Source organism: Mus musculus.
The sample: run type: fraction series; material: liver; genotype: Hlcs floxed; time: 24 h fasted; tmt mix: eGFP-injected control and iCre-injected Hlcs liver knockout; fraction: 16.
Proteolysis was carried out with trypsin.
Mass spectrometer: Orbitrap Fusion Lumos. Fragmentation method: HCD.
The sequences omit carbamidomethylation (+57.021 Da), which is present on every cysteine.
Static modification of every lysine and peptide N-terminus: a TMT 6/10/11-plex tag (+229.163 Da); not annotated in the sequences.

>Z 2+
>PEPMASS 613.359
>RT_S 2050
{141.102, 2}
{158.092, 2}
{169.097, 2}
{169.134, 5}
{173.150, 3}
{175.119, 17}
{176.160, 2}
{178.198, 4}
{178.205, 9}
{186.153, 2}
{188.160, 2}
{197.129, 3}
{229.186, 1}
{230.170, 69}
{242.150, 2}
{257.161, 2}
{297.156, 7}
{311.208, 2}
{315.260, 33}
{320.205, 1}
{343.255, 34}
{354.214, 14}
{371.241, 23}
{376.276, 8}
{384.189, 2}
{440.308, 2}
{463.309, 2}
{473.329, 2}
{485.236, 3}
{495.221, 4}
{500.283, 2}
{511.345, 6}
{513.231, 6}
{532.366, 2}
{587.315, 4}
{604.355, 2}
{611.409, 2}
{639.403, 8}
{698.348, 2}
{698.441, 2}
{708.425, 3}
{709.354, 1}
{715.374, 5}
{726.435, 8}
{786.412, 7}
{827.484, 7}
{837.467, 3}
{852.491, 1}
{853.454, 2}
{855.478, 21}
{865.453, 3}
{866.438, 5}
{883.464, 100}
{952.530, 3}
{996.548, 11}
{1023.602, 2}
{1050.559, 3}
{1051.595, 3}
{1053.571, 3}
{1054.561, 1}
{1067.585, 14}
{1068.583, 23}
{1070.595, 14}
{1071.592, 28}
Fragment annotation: y8 at 883.464; tag ion at 230.170; b1 at 343.255; a1 at 315.260; y3 at 371.241; b6 at 855.478; y1 at 175.119; y3-NH3 at 354.214; b5 at 726.435; b4 at 639.403; a6 at 827.484; y7 at 786.412; internal-PAQ at 297.156; internal-PAQSE at 513.231; b3 at 511.345; y8-NH3 at 866.438; internal-PV-CO at 169.134; y6 at 715.374; y5 at 587.315; internal-PV at 197.129; y8-H2O at 865.453; b5-H2O at 708.425; b7 at 952.530; b8 at 1051.595; b6-H2O at 837.467; internal-PAQS at 384.189; y2-NH3 at 257.161; a8 at 1023.602; y1-NH3 at 158.092; a5 at 698.441; precursor-H2O²⁺ at 604.355; b2 at 440.308; y4 at 500.283; y6-NH3 at 698.348; a4 at 611.409; internal-PA-CO at 141.102; internal-PA at 169.097
Candidate peptides:
1) LPAQSEPVR (prob. 99%)
Modifications: only the fixed ones
Monoisotopic mass: 1224.7029 Da
Matched intensity: 73%
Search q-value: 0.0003
Residues the ladder does not order: none